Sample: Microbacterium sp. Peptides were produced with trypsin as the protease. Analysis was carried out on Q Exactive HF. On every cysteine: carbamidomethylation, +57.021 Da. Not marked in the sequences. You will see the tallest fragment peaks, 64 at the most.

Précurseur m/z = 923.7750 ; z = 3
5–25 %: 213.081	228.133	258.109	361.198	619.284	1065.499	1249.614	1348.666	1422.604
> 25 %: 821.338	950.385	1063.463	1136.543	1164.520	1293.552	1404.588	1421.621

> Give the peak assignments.
361.20	y2 +WR
619.28	y4 +EE
821.34	y6 +SD
950.39	y7 +E
1063.46	y8 +I
1164.52	y9 +T
1293.55	y10 +E
1421.62	y11 +Q
1065.50	b9
1136.54	b10 +A
1249.61	b11 +I
1348.67	b12 +V
1404.59	y11-NH3
228.13	internal VQ
258.11	internal QE

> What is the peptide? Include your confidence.
EDDARHEIVAIVQETIESDEEWR
Match confidence: 0.99

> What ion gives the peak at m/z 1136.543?
m/z: 1136.543 | Ion: b10 | Description: the first 10 residues (EDDARHEIVA), charge 1+